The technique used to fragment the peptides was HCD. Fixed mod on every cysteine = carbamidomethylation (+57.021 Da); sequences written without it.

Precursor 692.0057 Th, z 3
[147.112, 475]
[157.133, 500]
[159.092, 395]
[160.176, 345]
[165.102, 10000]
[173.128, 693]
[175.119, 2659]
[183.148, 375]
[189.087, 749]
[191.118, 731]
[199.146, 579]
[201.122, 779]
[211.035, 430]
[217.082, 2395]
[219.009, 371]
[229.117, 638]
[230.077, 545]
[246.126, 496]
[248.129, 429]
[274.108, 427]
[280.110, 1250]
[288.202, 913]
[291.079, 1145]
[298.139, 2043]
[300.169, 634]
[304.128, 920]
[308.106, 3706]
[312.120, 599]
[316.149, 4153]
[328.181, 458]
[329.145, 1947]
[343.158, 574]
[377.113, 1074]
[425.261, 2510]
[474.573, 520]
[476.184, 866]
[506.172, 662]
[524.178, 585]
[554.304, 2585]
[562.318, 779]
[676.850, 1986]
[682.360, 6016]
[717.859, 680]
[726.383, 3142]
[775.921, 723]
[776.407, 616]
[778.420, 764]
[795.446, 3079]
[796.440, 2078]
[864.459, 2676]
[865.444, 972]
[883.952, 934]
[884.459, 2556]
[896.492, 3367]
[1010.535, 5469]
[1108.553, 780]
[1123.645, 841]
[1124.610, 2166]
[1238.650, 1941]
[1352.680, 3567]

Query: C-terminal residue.
Arginine (R)

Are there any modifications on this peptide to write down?
No reportable modification.

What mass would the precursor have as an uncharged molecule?
Multiplying (m/z − 1.00728) by 3 gives a neutral mass of 2072.995 Da.

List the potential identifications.
FCSEVVNDLNTLQEHIR 99%

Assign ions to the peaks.
175.119 y1; 288.202 y2; 425.261 y3; 554.304 y4; 682.360 y5; 795.446 y6; 896.492 y7; 1010.535 y8; 562.318 y9^2+; 1238.650 y10; 1352.680 y11; 676.850 y11^2+; 726.383 y12^2+; 775.921 y13^2+; 883.952 y15^2+; 308.106 b2; 524.178 b4; 778.420 y6-NH3; 506.172 b4-H2O; 280.110 a2; 189.087 internal-SE-CO; 199.146 internal-VV; 201.122 internal-EV-CO; 217.082 internal-SE; 229.117 internal-EV; 230.077 internal-ND; 298.139 internal-SEV-H2O; 316.149 internal-SEV; 329.145 internal-VND; 343.158 internal-NDL; 377.113 internal-CSE; 476.184 internal-CSEV

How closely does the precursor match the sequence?
The calculated value is m/z 692.0056, and the resulting error is +0.2 ppm.

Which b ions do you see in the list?
b2 and b4.